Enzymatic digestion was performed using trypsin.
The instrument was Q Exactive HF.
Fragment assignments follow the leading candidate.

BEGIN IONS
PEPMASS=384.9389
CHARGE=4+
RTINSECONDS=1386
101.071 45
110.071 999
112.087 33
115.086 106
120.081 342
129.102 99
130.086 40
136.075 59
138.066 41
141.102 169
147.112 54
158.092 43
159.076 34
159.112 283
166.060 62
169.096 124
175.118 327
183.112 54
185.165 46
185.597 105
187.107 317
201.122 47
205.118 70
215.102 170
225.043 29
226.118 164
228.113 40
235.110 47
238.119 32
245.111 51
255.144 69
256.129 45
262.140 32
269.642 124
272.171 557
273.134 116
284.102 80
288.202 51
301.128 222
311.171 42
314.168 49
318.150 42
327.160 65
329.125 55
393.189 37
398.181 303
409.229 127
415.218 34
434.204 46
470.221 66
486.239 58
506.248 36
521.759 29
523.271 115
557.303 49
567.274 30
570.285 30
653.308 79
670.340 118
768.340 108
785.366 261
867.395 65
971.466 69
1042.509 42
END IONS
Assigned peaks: 110.07 [H immonium]; 112.09 [R-NH3 immonium]; 120.08 [F immonium]; 136.08 [Y immonium]; 141.10 [int PA-CO]; 158.09 [y1-NH3]; 159.08 [int AS]; 159.11 [int SV-CO]; 169.10 [int PA]; 175.12 [y1]; 187.11 [int SV]; 205.12 [y3 2+]; 215.10 [int VD]; 238.12 [int PAS-H2O]; 255.14 [y2-NH3]; 256.13 [int PAS]; 262.14 [y4 2+]; 272.17 [y2]; 273.13 [int YH-CO]; 301.13 [int YH]; 318.15 [b6-H2O 2+]; 327.16 [b6 2+]; 393.19 [y6 2+]; 398.18 [b3]; 409.23 [y3]; 434.20 [b8 2+]; 470.22 [int PASVD]; 486.24 [y8 2+]; 506.25 [y4-NH3]; 521.76 [y9 2+]; 523.27 [y4]; 570.29 [y10 2+]; 653.31 [b6]; 670.34 [y5]; 768.34 [y6-NH3]; 785.37 [y6]; 867.40 [b8]; 971.47 [y8]; 1042.51 [y9]
Top hit: PYHPASVDFNHPR (0.99)
Mods: none
Elemental formula: C70H97N21O19
Calculated monoisotopic mass: 1535.7270 Da
Mass error: -0.3 ppm
Intensity explained: 79%
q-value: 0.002
Neutral mass: 1535.726 Da
Residues whose order the peaks leave open: P1-H3